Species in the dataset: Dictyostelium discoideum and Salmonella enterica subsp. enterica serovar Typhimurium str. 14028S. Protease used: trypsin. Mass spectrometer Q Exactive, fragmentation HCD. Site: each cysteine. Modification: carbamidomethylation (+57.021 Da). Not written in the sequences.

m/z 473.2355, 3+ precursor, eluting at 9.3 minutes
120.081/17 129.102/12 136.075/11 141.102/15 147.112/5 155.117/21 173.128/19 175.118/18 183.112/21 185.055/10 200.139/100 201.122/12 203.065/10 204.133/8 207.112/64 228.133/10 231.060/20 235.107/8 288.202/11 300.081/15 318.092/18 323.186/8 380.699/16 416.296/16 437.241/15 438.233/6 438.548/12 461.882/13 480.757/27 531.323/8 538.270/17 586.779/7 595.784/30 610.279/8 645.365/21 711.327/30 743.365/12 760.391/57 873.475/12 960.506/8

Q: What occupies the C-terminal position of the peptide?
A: R, arginine.

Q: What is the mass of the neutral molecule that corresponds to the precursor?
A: The calculation (m/z − 1.00728) × 3 returns 1416.685 Da.

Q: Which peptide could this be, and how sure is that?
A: NIDDSIDNDKLR [99%]

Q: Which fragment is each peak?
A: 173.128 (SI-CO internal), 175.118 (y1), 183.112 (SI-H2O internal), 185.055 (DS-H2O internal), 200.139 (a2), 201.122 (SI internal), 203.065 (DS internal), 228.133 (b2), 231.060 (DD internal), 288.202 (y2), 300.081 (DDS-H2O internal), 318.092 (DDS internal), 323.186 (y5++), 380.699 (y6++), 416.296 (y3), 437.241 (y7++), 480.757 (y8++), 531.323 (y4), 538.270 (y9++), 586.779 (y10-H2O++), 595.784 (y10++), 645.365 (y5), 743.365 (y6-NH3), 760.391 (y6), 873.475 (y7), 960.506 (y8)

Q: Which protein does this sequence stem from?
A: Polyadenylate-binding protein 1-A (pabpc1A, Q54BM2, Dictyostelium discoideum), residues 290 to 301.